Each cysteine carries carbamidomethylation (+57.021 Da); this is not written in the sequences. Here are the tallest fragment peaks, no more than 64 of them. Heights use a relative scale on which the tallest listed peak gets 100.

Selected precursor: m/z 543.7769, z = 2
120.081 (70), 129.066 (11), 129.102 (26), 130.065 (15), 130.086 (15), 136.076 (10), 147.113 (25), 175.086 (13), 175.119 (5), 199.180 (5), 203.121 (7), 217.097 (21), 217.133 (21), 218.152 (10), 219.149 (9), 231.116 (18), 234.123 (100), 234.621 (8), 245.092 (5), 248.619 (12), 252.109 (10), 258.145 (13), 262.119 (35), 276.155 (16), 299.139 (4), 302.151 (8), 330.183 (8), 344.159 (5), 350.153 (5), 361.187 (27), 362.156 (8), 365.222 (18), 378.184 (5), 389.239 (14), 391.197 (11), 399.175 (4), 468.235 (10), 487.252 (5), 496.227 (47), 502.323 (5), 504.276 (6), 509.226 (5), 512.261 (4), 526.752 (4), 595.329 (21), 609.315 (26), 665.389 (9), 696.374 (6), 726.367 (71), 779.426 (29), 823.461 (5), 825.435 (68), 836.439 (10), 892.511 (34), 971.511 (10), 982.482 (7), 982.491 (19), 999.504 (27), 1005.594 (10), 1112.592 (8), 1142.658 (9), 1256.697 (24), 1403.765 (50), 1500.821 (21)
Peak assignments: y1 at 147.11, y2 at 218.15, y3 at 365.22, y5 at 595.33, y6 at 726.37, y7 at 825.44, b2 at 262.12, b3 at 361.19, y1-H2O at 129.10, y1-NH3 at 130.09, b2-NH3 at 245.09, b3-NH3 at 344.16, a2 at 234.12, int VM-CO at 203.12, int VM at 231.12, int VMV at 330.18, int MFA at 350.15, int MVM at 362.16, int FVM at 378.18, int MVMF at 509.23, imm. F at 120.08
Peptide call: NFVMVMFAK
ID confidence: 0.99
Modifications: none; Calculated monoisotopic mass: 1085.5402 Da; Precursor mass error: -0.9 ppm; Explained intensity: 48%; Bond coverage: 6 of 8; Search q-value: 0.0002; Neutral mass: 1085.539 Da; Order not shown by the fragments: N1-F2, V5-M6

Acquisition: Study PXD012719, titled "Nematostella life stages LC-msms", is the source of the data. The sample originates from Nematostella vectensis. Proteolysis was carried out with trypsin. Run on Q Exactive. Note that fragments of known charge are reported as if singly charged.